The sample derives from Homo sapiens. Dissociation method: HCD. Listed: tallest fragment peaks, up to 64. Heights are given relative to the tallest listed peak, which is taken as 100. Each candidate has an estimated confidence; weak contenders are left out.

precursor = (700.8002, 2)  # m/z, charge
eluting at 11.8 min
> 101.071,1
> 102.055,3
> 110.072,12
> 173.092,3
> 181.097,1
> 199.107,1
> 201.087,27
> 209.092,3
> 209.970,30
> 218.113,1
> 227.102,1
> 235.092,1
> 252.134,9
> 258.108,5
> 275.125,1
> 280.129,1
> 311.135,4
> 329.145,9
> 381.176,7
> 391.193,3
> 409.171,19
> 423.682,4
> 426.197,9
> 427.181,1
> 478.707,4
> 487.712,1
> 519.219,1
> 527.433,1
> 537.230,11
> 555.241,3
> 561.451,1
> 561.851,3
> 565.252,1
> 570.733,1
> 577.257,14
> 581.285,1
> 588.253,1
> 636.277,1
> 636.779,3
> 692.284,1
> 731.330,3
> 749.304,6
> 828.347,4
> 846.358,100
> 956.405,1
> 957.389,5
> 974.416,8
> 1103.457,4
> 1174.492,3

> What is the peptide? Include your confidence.
1. EPAEQPGDGERTD: 99%

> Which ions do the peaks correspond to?
y2 235.09, y3 391.19, y5 577.26, y6 692.28, y7 749.30, y8 846.36, y8(2+) 423.68, y9 974.42, y9(2+) 487.71, y10 1103.46, y11 1174.49, y12(2+) 636.28, b2 227.10, b4 427.18, b5 555.24, y8-H2O 828.35, y9-H2O 956.41, y9-NH3 957.39, y9-H2O(2+) 478.71, b2-H2O 209.09, b3-H2O 280.13, b4-H2O 409.17, b5-H2O 537.23, a1 102.06, a2 199.11, int AE-CO 173.09, int AE 201.09, int EQ 258.11, int AEQ-H2O 311.14, int AEQ 329.15, int PAEQ 426.20, imm(Q) 101.07

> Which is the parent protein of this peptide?
Scaffold attachment factor B1 (SAFB, Q15424), residues 296 to 308 (shared; other genes: 1).

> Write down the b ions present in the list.
b2, b4 and b5.

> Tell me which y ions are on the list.
y2, y3, y5, y6, y7, y8, y9, y10, y11 and y12.

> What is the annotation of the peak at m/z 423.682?
m/z 423.682, ion y8(2+), the last 8 residues (PGDGERTD), charge 2+.